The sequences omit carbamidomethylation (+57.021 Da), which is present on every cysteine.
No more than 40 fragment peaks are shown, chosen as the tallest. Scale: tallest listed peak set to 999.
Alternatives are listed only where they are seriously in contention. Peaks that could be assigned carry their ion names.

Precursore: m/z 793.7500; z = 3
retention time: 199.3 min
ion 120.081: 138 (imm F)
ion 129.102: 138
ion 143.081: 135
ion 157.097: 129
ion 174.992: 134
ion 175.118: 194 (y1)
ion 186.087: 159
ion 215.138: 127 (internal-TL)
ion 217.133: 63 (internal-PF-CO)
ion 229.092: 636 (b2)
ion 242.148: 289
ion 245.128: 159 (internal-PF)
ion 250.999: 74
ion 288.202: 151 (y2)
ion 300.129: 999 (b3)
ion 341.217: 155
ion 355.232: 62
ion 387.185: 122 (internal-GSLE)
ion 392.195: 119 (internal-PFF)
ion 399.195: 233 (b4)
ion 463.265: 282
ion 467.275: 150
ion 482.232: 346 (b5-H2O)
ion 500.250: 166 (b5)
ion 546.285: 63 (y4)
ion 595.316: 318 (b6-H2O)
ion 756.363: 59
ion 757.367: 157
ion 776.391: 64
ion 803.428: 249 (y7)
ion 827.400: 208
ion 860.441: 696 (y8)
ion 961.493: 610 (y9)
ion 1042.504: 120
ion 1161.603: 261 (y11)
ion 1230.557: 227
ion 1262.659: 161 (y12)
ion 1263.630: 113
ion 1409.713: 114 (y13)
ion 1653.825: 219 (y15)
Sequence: [+43.0058]-GQAVTLLPFFTSLTGGSLEELR
Probability: 0.99
Could also be: n/a
PTMs: carbamylation on the N-terminus
Formula: C107H171N27O34
Precursor error: -8.4 ppm
Bond coverage: 14 of 21
Species: Homo sapiens
Precursor neutral mass: 2378.228 Da

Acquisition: The analysed material came from Homo sapiens. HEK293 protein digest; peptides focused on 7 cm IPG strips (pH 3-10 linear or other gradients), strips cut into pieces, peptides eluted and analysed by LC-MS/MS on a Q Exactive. Experimental condition: run type: fraction series; strain: HEK293; material: cells; dose: 1 mg peptide; fraction: 01. Digestion: trypsin. These are HCD spectra.